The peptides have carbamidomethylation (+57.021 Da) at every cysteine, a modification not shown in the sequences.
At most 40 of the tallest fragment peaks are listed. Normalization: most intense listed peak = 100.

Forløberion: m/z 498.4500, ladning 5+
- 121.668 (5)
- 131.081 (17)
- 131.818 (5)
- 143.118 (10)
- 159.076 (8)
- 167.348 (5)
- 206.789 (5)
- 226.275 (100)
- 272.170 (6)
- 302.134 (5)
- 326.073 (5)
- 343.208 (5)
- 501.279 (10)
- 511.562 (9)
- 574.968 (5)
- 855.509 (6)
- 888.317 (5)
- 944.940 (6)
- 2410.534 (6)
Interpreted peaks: a2 (131.08); y5 (501.28); b2 (159.08); y9 (855.51); y2 (272.17); y3 (343.21)
Match: SAAVDDHMTHVFGQHGLAISAAPR - 0.60
Observed mass: 2487.214 Da

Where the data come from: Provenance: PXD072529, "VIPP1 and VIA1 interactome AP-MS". The study covers Synechocystis sp. PCC 6803 and Chlamydomonas reinhardtii. Sample conditions: extract: co-immunoprecipitation eluate, in-gel trypsin digest. Proteins were cut into peptides with trypsin. Peptides were fragmented with HCD.